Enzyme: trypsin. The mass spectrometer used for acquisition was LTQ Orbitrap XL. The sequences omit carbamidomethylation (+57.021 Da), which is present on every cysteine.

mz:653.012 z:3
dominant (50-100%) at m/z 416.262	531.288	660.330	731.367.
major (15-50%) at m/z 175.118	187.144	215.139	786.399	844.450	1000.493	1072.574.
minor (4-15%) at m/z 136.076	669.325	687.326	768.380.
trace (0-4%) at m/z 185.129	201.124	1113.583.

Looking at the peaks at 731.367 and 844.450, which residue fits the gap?
The separation is 113.083, consistent with leucine or isoleucine (L/I) at residue mass 113.084.

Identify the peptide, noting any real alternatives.
TLGEASQVVDLLAEN[Deamidated]GLAR 0.99

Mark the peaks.
175.118 y1+
185.129 internal-LA
187.144 a2+
215.139 b2+
416.262 y4+
531.288 y5+
660.330 y6+
669.325 b7-H2O+
687.326 b7+
731.367 y7+
768.380 b8-H2O+
786.399 b8+
844.450 y8+
1000.493 b10+
1113.583 b11+

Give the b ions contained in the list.
b2, b7, b8, b10 and b11.

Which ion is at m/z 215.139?
It is b2+ at m/z 215.139: the first 2 residues (TL), charge 1+.

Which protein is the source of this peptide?
Phosphoenolpyruvate synthase (ppsA, Q88L53), residues 647 to 665.

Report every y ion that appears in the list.
y1, y4, y5, y6, y7 and y8.